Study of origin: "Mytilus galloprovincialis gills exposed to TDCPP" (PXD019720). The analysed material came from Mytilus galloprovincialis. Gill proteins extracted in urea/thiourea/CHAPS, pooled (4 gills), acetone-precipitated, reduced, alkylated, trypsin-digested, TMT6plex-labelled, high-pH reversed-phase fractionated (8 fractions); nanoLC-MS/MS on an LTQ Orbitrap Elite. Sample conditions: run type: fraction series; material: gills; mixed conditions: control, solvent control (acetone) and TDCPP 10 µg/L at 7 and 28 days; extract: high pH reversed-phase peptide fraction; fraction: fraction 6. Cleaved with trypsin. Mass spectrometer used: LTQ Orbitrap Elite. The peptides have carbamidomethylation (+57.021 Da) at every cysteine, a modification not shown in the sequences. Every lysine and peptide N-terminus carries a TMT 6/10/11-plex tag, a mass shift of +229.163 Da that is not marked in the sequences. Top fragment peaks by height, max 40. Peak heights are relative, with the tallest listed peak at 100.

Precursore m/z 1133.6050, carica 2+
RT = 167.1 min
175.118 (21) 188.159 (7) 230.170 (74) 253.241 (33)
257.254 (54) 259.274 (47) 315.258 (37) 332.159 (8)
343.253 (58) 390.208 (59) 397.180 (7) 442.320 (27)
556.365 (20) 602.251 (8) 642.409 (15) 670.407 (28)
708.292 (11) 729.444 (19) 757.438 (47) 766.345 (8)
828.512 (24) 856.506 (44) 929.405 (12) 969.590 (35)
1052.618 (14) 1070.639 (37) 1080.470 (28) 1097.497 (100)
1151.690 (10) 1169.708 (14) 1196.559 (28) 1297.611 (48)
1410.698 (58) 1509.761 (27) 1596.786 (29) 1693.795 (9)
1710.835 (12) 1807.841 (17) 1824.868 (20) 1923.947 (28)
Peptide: LVNNSVITVPAYFNDSQR
Assignment confidence: 99%
Formula: C98[13C]4H161N26[15N]O31 | Calculated mass: 2265.1956 Da | Precursor mass error: -0.1 ppm | Residues the ladder does not order: P10-A11, F13-D15, S16-Q17
Peak identities:
1097.497  y9
230.170  intact tag
390.208  y3
343.253  b1
1410.698  y12
1297.611  y11
757.438  b5
856.506  b6
1070.639  b8
315.258  a1
969.590  b7
1596.786  y14
1923.947  y17
1196.559  y10
1080.470  y9-17
670.407  b4
1509.761  y13
442.320  b2
828.512  a6
175.118  y1
1824.868  y16
556.365  b3
729.444  a5
1807.841  y16-17
642.409  a4
1052.618  b8-18
1169.708  b9
1710.835  y15
929.405  y7
708.292  int(PAYFND)
1151.690  b9-18
332.159  int(PAY)
602.251  y5-17
766.345  y6